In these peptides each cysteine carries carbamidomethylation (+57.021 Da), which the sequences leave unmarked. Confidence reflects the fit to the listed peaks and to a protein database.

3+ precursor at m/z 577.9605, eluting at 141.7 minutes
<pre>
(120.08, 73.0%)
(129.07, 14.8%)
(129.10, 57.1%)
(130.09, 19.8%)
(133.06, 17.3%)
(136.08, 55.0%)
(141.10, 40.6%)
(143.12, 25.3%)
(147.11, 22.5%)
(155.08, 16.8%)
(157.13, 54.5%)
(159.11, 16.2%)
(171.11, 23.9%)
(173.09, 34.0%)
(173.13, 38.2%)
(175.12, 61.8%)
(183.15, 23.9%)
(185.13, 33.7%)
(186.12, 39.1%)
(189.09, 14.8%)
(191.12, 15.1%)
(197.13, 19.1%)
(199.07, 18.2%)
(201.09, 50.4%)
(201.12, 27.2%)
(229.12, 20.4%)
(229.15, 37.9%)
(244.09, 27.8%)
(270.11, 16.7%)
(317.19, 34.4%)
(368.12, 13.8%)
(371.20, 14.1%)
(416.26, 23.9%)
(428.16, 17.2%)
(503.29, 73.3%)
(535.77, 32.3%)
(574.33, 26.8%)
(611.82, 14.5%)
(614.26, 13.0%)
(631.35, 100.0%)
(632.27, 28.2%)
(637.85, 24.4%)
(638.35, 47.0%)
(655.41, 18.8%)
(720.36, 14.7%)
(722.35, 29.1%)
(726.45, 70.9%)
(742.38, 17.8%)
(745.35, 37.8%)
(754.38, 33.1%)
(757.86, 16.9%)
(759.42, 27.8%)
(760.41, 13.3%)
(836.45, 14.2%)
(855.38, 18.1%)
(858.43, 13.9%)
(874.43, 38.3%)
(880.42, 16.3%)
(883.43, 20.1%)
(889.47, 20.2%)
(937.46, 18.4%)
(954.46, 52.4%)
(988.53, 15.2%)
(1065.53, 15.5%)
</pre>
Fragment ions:
mz,ion
157.13,a2
175.12,y1
185.13,b2
317.19,y3
371.20,y8-H2O++
416.26,y4
503.29,y5
574.33,y6
614.26,b6-H2O
631.35,y7
632.27,b6
742.38,y8-NH3
745.35,b7
759.42,y8
858.43,b8
874.43,y9
Proposed peptides: {"AIECSALIDQGASVAAR": "very high, 99%"}
Elemental formula: C71H122N22O26S
Theoretical neutral mass: 1730.8621 Da
Precursor error: -1.4 ppm
Intensity explained: 32%
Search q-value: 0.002
Specificity: one end was not made by the enzyme
Order not fixed by the main ion series: A1-I2, E3-A6

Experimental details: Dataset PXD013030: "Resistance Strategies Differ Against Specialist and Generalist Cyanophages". The sample: organism: Synechococcus; treatment: cyanophage infection. The sample was digested using trypsin. Run on Q Exactive, fragmented with HCD.